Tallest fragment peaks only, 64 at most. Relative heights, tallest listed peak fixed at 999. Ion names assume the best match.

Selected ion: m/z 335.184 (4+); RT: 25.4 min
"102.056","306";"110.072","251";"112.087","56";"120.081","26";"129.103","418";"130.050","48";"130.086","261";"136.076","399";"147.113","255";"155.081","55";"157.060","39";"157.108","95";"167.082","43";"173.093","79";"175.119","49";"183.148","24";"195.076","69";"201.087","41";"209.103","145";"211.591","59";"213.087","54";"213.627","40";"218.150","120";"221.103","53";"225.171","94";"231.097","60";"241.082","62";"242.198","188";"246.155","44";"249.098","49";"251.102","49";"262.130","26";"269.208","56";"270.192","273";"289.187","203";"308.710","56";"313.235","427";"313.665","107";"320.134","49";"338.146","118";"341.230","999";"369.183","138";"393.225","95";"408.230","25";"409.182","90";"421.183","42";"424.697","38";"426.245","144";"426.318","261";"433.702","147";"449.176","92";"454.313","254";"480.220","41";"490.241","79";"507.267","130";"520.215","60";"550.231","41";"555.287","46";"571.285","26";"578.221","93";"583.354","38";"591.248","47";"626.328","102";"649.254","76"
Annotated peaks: 147.113 (y1), 218.150 (y2), 289.187 (y3), 426.245 (y4), 213.627 (y4²⁺), 555.287 (y5), 626.328 (y6), 313.665 (y6²⁺), 270.192 (b2), 341.230 (b3), 454.313 (b4), 583.354 (b5), 129.103 (y1-H2O), 130.086 (y1-NH3), 369.183 (y7-H2O²⁺), 433.702 (y8-H2O²⁺), 490.241 (y9-H2O²⁺), 242.198 (a2), 313.235 (a3), 426.318 (a4), 173.093 (internal EA-CO), 201.087 (internal EA), 209.103 (internal HA), 320.134 (internal AEH-H2O), 338.146 (internal AEH), 409.182 (internal AEHA), 102.056 (immonium E), 110.072 (immonium H), 112.087 (immonium R-NH3)
Peptide: RIALEEAEHAAK [99%]
Mods: none; Elemental formula: C57H96N18O19; Explained intensity: 71%; Protein: Rubrerythrin (Rr) (CD630_14740, Q18BZ4); Residues: 96-107; Species: Clostridioides difficile; Order not shown by the fragments: R1-I2

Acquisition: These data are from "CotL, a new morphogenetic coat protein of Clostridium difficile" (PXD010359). Sample from Clostridioides difficile 630. Recorded for this sample: strain: 630; material: spores; extract: total spore proteins, urea 8 M. The proteins had been digested by trypsin. Instrument used: Q Exactive HF. Fragmentation used: HCD.